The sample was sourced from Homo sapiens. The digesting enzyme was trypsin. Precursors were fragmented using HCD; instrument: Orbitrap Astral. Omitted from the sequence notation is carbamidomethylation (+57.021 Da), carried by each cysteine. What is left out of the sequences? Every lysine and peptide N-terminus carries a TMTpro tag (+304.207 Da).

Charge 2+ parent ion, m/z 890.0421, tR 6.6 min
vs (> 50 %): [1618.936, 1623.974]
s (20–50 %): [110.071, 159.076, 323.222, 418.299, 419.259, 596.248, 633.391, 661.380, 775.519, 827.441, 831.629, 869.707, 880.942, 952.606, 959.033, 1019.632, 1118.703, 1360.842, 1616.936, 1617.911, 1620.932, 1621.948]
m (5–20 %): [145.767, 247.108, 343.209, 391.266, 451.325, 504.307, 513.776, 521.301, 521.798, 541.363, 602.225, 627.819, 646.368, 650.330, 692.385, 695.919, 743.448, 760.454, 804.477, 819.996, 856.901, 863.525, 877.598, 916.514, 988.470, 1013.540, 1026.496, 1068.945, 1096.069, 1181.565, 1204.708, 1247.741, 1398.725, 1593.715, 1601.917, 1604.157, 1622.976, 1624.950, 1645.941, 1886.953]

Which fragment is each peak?
343.209 (y3 +PAR), 775.519 (y4 +K), 1019.632 (y6 +PF), 1118.703 (y7 +V), 1247.741 (y8 +E), 1360.842 (y9 +I), 419.259 (b1 +N), 661.380 (b3 +IE), 760.454 (b4 +V), 391.266 (a1), 633.391 (a3)

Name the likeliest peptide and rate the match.
1. NIEVPFKPAR	0.99

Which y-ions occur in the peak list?
y3, y4, y6, y7, y8 and y9.